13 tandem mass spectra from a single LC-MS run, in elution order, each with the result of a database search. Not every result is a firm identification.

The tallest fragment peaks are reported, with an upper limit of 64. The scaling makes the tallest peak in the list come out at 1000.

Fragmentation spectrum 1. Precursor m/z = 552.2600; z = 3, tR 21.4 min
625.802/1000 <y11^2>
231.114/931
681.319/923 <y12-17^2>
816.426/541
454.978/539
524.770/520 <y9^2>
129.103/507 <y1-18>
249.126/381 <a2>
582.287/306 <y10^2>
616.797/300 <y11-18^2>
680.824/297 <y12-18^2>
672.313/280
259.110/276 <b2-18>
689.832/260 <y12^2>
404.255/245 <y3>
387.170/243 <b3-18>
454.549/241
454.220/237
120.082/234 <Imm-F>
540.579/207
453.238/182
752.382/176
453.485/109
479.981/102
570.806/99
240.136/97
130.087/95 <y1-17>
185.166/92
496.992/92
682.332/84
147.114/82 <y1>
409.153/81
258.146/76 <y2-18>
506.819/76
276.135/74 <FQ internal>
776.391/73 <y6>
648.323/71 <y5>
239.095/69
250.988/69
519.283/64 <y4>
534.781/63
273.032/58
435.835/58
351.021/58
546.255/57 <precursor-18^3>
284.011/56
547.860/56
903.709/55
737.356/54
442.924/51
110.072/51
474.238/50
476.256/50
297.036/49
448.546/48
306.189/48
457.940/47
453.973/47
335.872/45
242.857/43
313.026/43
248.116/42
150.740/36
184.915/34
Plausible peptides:
- EFQSDGSKQEDKEK, 99%
Elemental formula: C68H107N19O29; Mass error: +6.0 ppm; From protein: THO complex subunit 2 (THOC2, Q8NI27); Protein positions: 462-475; Residues the ladder does not order: E1-F2, G6-K8, K12-E13

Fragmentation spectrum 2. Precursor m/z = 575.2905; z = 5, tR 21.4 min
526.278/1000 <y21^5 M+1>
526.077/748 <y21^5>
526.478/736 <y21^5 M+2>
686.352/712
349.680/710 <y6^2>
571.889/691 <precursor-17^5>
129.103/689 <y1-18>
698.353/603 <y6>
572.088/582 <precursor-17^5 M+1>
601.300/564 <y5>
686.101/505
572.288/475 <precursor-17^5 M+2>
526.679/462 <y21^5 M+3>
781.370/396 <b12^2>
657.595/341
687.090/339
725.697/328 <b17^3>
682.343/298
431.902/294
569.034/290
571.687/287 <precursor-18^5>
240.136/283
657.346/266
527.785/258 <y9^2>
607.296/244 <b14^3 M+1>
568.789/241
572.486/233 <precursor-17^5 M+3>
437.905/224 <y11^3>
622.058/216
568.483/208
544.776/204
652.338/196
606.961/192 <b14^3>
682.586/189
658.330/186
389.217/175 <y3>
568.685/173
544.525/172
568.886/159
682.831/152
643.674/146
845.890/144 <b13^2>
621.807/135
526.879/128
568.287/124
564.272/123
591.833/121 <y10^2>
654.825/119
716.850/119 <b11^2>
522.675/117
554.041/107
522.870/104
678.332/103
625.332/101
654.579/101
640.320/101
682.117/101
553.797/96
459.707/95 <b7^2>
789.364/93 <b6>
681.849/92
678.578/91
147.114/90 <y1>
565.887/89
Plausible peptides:
- MDEREKEKEKEEEKVEKPPDNQK, 90%
Elemental formula: C119H198N34O46S; Mass error: +8.4 ppm; From protein: THO complex subunit 2 (THOC2, Q8NI27); Protein positions: 323-345; Residues the ladder does not order: M1-D2, E3-K6, K8-E11, V15-K17, P19-D20, N21-Q22

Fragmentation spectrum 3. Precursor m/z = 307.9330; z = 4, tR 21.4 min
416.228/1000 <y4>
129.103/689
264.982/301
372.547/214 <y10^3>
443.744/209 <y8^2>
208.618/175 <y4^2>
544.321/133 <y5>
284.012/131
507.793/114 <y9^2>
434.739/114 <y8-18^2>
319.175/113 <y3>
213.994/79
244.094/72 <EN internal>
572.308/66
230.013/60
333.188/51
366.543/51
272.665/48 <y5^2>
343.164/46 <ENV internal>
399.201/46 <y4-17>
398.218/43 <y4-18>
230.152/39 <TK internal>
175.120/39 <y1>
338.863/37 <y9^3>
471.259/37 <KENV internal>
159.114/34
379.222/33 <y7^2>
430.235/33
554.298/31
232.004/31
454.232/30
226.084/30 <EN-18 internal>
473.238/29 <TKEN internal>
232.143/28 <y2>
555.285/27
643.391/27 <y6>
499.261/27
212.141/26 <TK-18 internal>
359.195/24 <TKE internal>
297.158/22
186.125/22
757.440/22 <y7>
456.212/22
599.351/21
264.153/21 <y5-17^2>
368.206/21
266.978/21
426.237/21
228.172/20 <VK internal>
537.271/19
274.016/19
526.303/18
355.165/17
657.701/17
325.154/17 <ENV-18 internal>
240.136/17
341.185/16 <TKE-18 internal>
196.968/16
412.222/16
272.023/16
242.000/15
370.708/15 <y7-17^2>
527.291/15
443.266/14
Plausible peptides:
- LTKENVKPSGR, 99%
Elemental formula: C52H93N17O17; Mass error: +7.6 ppm; From protein: THO complex subunit 2 (THOC2, Q8NI27); Protein positions: 556-566; Residues the ladder does not order: none

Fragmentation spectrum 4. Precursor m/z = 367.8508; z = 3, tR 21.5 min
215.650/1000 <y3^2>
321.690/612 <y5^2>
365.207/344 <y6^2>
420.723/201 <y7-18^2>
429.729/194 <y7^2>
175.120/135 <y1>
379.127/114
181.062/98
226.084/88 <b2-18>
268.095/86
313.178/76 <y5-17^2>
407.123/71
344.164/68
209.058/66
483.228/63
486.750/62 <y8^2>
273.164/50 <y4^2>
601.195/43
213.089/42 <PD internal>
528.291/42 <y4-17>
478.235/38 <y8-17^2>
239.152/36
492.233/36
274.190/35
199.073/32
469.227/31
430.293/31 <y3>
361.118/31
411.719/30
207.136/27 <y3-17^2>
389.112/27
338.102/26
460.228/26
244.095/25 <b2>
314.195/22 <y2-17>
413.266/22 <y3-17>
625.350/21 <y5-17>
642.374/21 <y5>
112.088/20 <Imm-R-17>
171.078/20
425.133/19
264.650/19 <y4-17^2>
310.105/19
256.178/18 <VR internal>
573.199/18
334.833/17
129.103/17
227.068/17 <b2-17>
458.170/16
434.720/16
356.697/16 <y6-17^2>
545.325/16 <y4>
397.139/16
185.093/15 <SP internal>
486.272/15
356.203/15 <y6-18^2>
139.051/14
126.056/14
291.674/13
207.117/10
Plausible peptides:
- ENESPDVRR, 99%
Elemental formula: C43H72N16O18; Mass error: +8.6 ppm; From protein: THO complex subunit 1 (THOC1, Q96FV9); Protein positions: 557-565; Residues the ladder does not order: V7-R8

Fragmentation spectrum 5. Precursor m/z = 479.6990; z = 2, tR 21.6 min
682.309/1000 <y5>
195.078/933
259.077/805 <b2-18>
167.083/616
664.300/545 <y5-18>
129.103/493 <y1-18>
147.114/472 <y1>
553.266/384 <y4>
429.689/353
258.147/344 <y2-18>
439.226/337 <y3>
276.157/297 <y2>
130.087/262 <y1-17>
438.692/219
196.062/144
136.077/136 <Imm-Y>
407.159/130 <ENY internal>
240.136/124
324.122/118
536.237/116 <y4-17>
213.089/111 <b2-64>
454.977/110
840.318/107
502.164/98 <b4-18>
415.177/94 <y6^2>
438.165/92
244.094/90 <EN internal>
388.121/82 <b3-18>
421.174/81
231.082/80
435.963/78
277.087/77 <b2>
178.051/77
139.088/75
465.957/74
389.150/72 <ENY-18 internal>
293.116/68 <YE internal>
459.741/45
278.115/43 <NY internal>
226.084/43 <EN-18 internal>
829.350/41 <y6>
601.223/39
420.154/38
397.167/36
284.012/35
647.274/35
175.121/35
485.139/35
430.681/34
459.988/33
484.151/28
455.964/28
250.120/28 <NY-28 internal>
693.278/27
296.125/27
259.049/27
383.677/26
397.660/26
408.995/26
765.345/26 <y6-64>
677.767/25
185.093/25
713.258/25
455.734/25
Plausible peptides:
- EM(+15.99)ENYEK, 99%
Elemental formula: C39H59N9O17S; Mass error: +8.8 ppm; From protein: THO complex subunit 7 (THOC7, Q6I9Y2); Protein positions: 77-83; Residues the ladder does not order: none

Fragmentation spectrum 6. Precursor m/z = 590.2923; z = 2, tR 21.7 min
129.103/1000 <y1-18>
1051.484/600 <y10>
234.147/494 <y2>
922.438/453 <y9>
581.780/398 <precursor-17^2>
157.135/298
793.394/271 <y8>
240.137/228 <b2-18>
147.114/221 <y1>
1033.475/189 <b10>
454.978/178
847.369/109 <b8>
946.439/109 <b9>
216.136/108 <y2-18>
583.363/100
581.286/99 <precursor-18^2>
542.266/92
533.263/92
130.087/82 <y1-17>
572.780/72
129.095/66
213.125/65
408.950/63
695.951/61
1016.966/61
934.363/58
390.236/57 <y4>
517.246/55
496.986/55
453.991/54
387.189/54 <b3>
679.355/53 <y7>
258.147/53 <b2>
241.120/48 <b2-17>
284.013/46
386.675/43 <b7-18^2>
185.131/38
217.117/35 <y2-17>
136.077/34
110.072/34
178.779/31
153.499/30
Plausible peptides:
- KEENGTMGVSK, 99%
Elemental formula: C47H82N14O19S; Mass error: +8.4 ppm; From protein: THO complex subunit 2 (THOC2, Q8NI27); Protein positions: 1501-1511; Residues the ladder does not order: G5-M7

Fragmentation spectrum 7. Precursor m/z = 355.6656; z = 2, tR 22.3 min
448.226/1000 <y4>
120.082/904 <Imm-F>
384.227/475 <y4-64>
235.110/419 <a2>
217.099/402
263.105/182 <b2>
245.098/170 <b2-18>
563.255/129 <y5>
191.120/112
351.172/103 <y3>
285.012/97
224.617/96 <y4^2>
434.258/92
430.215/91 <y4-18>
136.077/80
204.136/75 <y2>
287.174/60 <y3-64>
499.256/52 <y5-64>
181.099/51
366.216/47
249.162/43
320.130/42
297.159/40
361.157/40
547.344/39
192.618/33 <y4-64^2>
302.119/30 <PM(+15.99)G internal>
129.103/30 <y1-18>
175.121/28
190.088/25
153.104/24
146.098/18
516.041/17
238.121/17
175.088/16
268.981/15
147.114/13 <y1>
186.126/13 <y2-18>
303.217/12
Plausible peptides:
- FDPM(+15.99)GK, 99%
Elemental formula: C31H47N7O10S; Mass error: +8.6 ppm; From protein: THO complex subunit 3 (THOC3, Q96J01); Protein positions: 232-237; Residues the ladder does not order: none

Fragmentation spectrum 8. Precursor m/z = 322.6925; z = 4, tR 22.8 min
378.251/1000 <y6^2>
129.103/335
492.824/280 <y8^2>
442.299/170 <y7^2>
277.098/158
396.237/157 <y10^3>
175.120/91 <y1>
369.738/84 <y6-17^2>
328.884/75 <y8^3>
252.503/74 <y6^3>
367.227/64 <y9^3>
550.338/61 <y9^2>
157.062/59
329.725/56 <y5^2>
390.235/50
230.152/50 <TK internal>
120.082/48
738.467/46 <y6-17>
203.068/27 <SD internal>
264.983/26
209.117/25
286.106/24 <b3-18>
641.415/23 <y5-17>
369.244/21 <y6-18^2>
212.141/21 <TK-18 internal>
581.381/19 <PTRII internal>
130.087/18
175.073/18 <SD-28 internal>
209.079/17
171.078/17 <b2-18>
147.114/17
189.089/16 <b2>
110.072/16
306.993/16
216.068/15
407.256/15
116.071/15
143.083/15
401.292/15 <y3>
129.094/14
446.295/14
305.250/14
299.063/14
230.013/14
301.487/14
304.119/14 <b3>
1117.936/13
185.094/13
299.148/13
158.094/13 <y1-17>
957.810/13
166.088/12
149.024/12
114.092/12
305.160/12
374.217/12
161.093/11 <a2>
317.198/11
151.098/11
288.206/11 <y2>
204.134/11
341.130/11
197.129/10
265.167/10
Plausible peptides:
- TSDTKPTRIIR, 99%
Elemental formula: C54H98N18O18; Mass error: +7.9 ppm; From protein: THO complex subunit 1 (THOC1, Q96FV9); Protein positions: 404-414; Residues the ladder does not order: T7-R8

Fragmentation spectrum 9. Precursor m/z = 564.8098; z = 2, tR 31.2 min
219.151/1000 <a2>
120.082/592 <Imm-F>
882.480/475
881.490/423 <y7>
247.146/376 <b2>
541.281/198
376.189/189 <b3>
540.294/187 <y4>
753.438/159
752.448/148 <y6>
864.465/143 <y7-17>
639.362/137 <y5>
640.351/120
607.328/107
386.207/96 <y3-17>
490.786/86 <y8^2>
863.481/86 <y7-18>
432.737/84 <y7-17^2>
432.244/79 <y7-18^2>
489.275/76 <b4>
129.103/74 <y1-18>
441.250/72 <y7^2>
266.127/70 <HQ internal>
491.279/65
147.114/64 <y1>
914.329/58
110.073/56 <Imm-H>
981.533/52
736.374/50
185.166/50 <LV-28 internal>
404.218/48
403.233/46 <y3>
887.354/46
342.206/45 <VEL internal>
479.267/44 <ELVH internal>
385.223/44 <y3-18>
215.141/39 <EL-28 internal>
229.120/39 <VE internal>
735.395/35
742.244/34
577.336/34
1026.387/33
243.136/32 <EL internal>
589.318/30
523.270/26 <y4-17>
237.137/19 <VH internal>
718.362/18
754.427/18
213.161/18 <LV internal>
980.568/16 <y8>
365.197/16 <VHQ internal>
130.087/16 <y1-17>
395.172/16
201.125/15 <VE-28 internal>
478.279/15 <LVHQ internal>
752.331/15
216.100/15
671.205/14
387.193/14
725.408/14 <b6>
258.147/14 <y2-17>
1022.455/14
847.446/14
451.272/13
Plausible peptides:
- FVELVHQQK isolated at M+1, 70%
- FVELVHQQ(+0.98)K, 15%
- another sequence or form, 15%
From protein: THO complex subunit 2 (THOC2, Q8NI27); Protein positions: 999-1007

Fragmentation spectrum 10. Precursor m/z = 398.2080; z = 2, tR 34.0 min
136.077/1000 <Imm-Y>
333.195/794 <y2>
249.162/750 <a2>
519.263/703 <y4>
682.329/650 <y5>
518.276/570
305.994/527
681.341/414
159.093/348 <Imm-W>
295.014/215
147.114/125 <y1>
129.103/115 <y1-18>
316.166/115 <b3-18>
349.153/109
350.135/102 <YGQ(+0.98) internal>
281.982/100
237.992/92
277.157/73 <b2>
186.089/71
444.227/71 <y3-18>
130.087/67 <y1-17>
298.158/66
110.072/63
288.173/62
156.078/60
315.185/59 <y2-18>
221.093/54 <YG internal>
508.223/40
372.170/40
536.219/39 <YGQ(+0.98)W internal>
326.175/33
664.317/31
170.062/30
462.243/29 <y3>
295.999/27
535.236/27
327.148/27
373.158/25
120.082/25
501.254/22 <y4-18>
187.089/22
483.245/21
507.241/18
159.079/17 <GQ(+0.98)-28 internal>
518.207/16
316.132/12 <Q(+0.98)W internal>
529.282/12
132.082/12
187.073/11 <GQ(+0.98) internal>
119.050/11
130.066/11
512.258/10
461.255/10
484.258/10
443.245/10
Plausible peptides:
- LYGQ(+0.98)WK, 98%
Elemental formula: C39H54N8O10; Mass error: +6.5 ppm; From protein: THO complex subunit 2 (THOC2, Q8NI27); Protein positions: 523-528; Residues the ladder does not order: none

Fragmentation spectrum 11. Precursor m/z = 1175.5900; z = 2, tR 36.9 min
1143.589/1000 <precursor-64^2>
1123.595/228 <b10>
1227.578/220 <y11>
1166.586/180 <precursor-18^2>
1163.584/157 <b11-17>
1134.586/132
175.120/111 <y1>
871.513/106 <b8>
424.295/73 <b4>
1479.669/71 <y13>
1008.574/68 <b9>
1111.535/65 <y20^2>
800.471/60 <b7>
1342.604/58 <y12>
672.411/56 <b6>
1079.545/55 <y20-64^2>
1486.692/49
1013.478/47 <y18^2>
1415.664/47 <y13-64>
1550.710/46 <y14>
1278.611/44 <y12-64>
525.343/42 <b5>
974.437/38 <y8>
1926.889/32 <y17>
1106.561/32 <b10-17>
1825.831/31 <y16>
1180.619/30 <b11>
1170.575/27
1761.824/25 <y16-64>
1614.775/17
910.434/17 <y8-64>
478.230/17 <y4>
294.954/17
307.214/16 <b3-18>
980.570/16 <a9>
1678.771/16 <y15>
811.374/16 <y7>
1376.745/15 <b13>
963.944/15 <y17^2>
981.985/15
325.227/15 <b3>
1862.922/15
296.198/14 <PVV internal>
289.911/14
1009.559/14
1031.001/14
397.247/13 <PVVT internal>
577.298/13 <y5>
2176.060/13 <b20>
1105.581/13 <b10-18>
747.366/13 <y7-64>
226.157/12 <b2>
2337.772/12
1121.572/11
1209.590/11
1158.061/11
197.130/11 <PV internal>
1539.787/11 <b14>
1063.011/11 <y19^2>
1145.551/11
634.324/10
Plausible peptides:
- KPVVTFQAHDGPVYSM(+15.99)VSTDR, 99%
Elemental formula: C103H160N28O33S; Mass error: +9.8 ppm; From protein: THO complex subunit 6 (THOC6, Q86W42); Protein positions: 67-87; Residues the ladder does not order: P12-V13, S15-M16, S18-D20

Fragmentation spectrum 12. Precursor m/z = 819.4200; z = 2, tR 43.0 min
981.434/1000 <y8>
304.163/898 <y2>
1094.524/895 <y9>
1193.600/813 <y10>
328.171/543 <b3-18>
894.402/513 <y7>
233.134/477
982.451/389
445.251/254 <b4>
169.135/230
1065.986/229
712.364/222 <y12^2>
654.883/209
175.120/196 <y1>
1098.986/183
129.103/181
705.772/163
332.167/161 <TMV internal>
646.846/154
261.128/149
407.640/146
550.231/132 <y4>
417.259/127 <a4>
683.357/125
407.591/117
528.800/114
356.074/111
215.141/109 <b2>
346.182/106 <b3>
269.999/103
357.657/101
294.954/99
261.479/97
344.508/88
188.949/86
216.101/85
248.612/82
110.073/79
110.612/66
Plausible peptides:
- LTMVVLSSEKMDER, 99%
Elemental formula: C68H120N18O24S2; Mass error: +5.5 ppm; From protein: THO complex subunit 2 (THOC2, Q8NI27); Protein positions: 313-326; Residues the ladder does not order: L1-T2, S8-K10, M11-D12

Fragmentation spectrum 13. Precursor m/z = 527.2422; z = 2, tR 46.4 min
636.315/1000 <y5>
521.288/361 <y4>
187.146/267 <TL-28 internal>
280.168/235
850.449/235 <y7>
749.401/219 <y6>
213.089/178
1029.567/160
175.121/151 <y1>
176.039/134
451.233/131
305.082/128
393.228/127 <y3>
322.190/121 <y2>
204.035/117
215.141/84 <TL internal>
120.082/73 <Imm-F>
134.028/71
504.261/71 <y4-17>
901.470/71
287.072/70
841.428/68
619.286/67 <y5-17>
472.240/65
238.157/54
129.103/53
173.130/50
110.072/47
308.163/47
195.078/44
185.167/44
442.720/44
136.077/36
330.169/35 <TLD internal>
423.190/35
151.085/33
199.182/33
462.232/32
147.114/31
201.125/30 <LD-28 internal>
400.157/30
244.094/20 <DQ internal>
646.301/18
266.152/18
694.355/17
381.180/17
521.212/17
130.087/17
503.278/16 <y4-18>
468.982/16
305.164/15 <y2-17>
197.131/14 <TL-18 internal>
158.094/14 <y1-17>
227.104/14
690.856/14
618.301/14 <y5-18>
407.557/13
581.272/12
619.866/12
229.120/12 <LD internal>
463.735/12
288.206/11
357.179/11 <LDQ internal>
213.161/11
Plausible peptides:
- (+43.01)-C(+57.02)TLDQAFR, 90%
Elemental formula: C43H68N14O15S; Mass error: -1.0 ppm; From protein: THO complex subunit 1 (THOC1, Q96FV9); Protein positions: 49-56; Residues the ladder does not order: none

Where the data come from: Species: Homo sapiens. The protein sample was treated with trypsin for digestion. The spectra were recorded with HCD fragmentation.